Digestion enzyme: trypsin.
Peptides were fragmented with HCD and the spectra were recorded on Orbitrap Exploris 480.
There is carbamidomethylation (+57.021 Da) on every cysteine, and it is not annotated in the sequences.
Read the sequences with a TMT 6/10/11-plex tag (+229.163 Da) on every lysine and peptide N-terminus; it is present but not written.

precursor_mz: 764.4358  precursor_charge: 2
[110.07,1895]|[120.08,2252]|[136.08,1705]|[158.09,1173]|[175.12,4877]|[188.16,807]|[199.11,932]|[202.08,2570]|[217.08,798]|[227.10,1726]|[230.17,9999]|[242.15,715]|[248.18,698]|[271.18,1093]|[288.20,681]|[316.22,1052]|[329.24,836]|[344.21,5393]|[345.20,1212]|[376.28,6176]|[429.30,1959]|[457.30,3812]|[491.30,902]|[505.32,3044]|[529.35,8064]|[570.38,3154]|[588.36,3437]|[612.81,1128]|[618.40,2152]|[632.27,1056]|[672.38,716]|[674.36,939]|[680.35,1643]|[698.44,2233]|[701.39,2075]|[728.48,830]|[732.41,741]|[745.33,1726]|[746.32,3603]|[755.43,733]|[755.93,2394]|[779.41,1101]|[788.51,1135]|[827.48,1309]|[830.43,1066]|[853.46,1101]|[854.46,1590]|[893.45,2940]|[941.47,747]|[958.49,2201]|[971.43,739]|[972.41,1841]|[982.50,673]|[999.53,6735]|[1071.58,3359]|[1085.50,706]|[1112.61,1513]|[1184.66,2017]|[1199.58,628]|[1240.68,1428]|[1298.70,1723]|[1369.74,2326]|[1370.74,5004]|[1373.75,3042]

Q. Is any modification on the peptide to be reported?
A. No modifications to list.

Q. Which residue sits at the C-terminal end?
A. Arginine, i.e. R.

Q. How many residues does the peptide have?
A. Number of residues: 11.

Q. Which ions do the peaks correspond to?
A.
* 158.09 = y1-NH3+
* 175.12 = y1+
* 230.17 = tag ion
* 242.15 = LQ internal
* 271.18 = y2-NH3+
* 288.20 = y2+
* 316.22 = a1+
* 344.21 = b1+
* 429.30 = a2+
* 457.30 = b2+
* 529.35 = y4+
* 570.38 = b3+
* 698.44 = b4+
* 701.39 = y6+
* 755.43 = precursor-H2O++
* 755.93 = precursor-NH3++
* 827.48 = b5+
* 830.43 = y7+
* 941.47 = y8-NH3+
* 958.49 = y8+
* 982.50 = b7-NH3+
* 999.53 = b7+
* 1071.58 = y9+
* 1112.61 = b8+
* 1184.66 = y10+
* 1240.68 = b9+

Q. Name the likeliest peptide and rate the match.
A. NILQEGDIQIR
Est. probability: 0.99

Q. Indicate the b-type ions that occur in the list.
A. b1, b2, b3, b4, b5, b7, b8 and b9.

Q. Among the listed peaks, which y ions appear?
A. y1, y2, y4, y6, y7, y8, y9 and y10.

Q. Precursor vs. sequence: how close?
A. That is an error of -3.2 ppm, since the calculated m/z is 764.4382.